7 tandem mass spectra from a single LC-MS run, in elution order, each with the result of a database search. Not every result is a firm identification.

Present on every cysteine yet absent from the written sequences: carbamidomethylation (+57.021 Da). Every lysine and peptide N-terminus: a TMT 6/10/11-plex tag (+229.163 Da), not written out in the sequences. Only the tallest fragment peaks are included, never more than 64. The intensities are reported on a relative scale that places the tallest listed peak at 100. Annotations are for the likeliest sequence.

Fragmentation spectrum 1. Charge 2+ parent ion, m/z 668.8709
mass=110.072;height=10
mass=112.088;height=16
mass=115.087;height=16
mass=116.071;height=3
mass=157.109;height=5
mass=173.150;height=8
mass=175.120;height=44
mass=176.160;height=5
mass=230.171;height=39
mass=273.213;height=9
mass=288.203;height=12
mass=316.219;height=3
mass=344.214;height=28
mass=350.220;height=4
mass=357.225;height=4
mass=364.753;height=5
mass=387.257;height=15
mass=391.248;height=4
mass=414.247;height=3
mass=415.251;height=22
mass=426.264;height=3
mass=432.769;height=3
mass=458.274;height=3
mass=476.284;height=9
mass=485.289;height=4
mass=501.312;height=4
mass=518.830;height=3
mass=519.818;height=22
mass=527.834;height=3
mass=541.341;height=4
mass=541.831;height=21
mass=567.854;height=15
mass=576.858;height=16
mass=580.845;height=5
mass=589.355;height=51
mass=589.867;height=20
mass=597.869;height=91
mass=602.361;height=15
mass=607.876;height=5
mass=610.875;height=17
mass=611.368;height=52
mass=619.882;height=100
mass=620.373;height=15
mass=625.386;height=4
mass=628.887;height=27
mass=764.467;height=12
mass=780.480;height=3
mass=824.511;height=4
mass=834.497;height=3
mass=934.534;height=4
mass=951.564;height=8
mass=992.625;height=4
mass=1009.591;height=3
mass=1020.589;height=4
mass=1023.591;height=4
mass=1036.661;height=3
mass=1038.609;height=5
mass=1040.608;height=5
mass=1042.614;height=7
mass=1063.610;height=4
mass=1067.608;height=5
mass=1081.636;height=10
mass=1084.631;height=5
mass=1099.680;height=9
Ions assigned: R-NH3 immonium at 112.088, y1-H2O at 157.109, y1 at 175.120, whole tag at 230.171, y2 at 288.203, a1 at 316.219, b1 at 344.214, y3-H3PO4 at 357.225, a2 at 387.257, b5^2 at 391.248, b2 at 415.251, b6-H2O^2 at 432.769, y4-H3PO4 at 458.274, b7-H3PO4^2 at 476.284, precursor-H3PO4^2 at 619.882, b4 at 625.386, b5-NH3 at 764.467, y7-H3PO4 at 824.511, b7-H3PO4 at 951.564
Candidate peptides:
1. NAPLRTS[+79.9663]IR (0.75)
2. NAPLRT[+79.9663]SIR (0.20)

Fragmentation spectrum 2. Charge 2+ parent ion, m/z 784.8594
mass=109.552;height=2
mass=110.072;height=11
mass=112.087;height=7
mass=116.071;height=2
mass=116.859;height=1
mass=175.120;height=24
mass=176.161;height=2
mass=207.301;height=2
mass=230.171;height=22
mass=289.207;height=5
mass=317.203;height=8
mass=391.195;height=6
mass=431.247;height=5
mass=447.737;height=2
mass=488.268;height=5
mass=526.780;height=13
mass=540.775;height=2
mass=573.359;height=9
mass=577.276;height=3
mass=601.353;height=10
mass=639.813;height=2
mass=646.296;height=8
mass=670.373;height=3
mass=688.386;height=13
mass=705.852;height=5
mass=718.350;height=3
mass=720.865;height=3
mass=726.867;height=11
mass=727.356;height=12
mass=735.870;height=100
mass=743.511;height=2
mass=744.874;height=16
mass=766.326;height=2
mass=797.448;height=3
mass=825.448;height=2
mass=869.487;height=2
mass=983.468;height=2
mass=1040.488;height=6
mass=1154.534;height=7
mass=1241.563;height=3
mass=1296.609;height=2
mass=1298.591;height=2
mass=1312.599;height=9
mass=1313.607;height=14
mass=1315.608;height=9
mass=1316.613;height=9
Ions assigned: H immonium at 110.072, R-NH3 immonium at 112.087, y1 at 175.120, whole tag at 230.171, a1 at 289.207, b1 at 317.203, y3 at 391.195, b2 at 431.247, b7-H3PO4^2 at 447.737, b3 at 488.268, b8-H3PO4^2 at 540.775, a4 at 573.359, y4 at 577.276, b4 at 601.353, y5-H3PO4 at 646.296, b5-H2O at 670.373, b5 at 688.386, precursor-H3PO4^2 at 735.870, a6 at 797.448, b6 at 825.448, y8-H3PO4 at 983.468, y9-H3PO4 at 1040.488, y10-H3PO4 at 1154.534
Candidate peptides:
1. SNGLSHS[+79.9663]WSER (0.99)

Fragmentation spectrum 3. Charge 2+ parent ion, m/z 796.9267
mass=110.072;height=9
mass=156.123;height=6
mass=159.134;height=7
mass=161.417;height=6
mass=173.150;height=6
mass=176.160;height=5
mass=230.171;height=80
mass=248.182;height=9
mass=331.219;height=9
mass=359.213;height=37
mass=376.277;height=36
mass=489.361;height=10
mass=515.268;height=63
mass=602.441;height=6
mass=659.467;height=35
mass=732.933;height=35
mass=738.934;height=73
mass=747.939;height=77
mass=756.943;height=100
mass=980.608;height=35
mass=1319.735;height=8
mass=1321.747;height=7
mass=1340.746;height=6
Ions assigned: H immonium at 110.072, whole tag at 230.171, a1 at 331.219, b1 at 359.213, y1 at 376.277, y2 at 489.361, b3-H3PO4 at 515.268, y3 at 602.441, y4 at 659.467, precursor-H3PO4^2 at 747.939, y7 at 980.608
Candidate peptides:
1. ESS[+79.9663]PSHGLLK (0.95)

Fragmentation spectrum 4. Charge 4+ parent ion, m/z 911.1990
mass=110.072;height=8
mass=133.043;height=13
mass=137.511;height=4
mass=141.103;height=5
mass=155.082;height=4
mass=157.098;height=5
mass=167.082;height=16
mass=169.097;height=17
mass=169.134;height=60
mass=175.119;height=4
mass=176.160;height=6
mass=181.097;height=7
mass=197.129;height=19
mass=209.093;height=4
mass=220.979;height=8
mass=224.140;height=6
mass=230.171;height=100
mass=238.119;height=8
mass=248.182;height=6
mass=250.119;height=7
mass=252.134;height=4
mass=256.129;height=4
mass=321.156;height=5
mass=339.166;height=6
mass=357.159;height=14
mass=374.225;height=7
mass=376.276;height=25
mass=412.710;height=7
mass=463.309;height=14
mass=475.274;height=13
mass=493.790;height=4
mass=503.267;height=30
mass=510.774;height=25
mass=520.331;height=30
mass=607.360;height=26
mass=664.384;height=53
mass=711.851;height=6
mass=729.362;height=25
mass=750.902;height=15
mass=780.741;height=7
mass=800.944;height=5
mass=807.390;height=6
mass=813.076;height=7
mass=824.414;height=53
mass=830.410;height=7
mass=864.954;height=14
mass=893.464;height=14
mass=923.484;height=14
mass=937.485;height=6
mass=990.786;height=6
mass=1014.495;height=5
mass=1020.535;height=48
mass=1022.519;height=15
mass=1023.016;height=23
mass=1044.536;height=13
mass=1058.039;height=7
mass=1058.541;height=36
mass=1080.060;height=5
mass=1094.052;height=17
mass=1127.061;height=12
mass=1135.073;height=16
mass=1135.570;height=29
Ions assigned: C(cam) immonium at 133.043, int. AP-CO at 141.103, int. AP at 169.097, int. PV-CO at 169.134, int. PV at 197.129, whole tag at 230.171, int. PSA-H2O at 238.119, int. PSA at 256.129, int. PVC at 357.159, b2 at 374.225, y1 at 376.276, y6^2 at 412.710, y2 at 463.309, a3 at 475.274, b3 at 503.267, y8^2 at 510.774, y3 at 520.331, y4 at 607.360, y5 at 664.384, b5 at 729.362, b10^2 at 750.902, y6-NH3 at 807.390, y6 at 824.414, b6 at 830.410, b12^2 at 864.954, b13^2 at 893.464, y7 at 923.484, b8 at 1014.495, y8 at 1020.535, b16^2 at 1022.519, b16^2 M+1 at 1023.016, b17^2 at 1058.039, b19-H3PO4^2 at 1135.073, b19-H3PO4^2 M+1 at 1135.570
Candidate peptides:
1. GSEPETPSEKVEGSNGAAT[+79.9663]PSAPVCGSGSK (0.85)
2. GSEPETPSEKVEGSNGAATPS[+79.9663]APVCGSGSK (0.10)

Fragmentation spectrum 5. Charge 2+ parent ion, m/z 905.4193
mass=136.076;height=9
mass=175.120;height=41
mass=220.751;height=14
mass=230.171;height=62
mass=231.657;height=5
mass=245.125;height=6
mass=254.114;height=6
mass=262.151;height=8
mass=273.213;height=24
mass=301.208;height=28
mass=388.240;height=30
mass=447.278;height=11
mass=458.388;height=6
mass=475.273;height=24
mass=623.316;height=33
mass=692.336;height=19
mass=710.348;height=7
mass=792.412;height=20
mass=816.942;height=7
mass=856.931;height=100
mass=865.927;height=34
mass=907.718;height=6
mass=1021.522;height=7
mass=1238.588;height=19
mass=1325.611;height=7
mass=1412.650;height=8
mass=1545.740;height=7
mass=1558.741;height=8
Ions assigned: Y immonium at 136.076, y1 at 175.120, whole tag at 230.171, y2-NH3 at 245.125, y2 at 262.151, a1 at 273.213, b1 at 301.208, b2 at 388.240, a3 at 447.278, b3 at 475.273, y5 at 623.316, y6-H3PO4 at 692.336, b6 at 792.412
Candidate peptides:
1. ASSPGYIDS[+79.9663]PTYSR (0.98)

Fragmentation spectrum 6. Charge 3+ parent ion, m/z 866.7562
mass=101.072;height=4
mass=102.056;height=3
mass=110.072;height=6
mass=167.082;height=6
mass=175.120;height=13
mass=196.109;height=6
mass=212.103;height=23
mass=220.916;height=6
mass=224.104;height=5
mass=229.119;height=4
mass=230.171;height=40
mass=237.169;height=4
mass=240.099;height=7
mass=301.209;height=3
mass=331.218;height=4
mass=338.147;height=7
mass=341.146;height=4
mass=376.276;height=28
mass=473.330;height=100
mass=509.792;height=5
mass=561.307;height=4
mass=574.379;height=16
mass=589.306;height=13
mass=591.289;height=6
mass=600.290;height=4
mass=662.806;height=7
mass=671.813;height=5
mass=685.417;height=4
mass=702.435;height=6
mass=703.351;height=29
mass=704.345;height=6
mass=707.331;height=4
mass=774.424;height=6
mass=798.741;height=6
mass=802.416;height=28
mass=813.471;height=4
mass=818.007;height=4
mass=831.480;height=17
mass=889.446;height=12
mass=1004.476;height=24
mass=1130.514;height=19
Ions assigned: Q immonium at 101.072, E immonium at 102.056, int. PN at 212.103, int. VE at 229.119, whole tag at 230.171, y2^2 at 237.169, b1 at 331.218, y1 at 376.276, y2 at 473.330, a3 at 561.307, y3 at 574.379, b3 at 589.306, y4-NH3 at 685.417, y4 at 702.435, b4 at 703.351, a5 at 774.424, b5 at 802.416, y5-H2O at 813.471, y5 at 831.480, b6 at 889.446, b7 at 1004.476, b9-H3PO4 at 1130.514
Candidate peptides:
1. TEENVSDGS[+79.9663]PNAGTVEQTPK (0.95)

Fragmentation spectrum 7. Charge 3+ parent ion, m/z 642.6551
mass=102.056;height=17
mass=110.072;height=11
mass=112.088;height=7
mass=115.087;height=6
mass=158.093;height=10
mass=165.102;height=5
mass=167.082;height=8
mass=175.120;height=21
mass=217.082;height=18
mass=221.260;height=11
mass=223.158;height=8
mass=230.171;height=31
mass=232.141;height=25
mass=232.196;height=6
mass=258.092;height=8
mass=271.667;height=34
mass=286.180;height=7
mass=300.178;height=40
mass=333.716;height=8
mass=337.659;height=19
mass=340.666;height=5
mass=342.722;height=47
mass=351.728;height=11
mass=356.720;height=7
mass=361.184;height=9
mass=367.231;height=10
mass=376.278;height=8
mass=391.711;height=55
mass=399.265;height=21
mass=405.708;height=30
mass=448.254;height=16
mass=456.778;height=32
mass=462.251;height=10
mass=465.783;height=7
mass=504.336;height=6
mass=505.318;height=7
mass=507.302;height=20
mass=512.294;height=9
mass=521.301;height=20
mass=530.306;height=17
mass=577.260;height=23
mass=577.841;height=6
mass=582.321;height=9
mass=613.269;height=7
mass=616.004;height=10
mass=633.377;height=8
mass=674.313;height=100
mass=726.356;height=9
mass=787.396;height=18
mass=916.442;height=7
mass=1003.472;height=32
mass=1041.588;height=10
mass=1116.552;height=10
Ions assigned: E immonium at 102.056, R-NH3 immonium at 112.088, y1-NH3 at 158.093, y1 at 175.120, int. SE at 217.082, whole tag at 230.171, y2 at 232.141, b3-H3PO4^2 at 271.667, b4-H3PO4^2 at 300.178, y6^2 at 337.659, b5-H3PO4^2 at 356.720, y3 at 361.184, b5^2 at 405.708, b7-H3PO4^2 at 456.778, b6^2 at 462.251, b8-H3PO4^2 at 521.301, y5 at 577.260, b9-H3PO4^2 at 577.841, y6 at 674.313, y7 at 787.396, y8 at 916.442, y9 at 1003.472, b8-H3PO4 at 1041.588, y10 at 1116.552
Candidate peptides:
1. RSS[+79.9663]GLISELPSEEGR (0.75)
2. RS[+79.9663]SGLISELPSEEGR (0.25)

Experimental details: This sample is of Mus musculus origin. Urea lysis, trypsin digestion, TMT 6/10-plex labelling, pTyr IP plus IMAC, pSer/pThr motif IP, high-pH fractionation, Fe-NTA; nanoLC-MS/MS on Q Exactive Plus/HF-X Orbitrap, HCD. Protein cleavage by trypsin. Spectra were acquired by HCD fragmentation.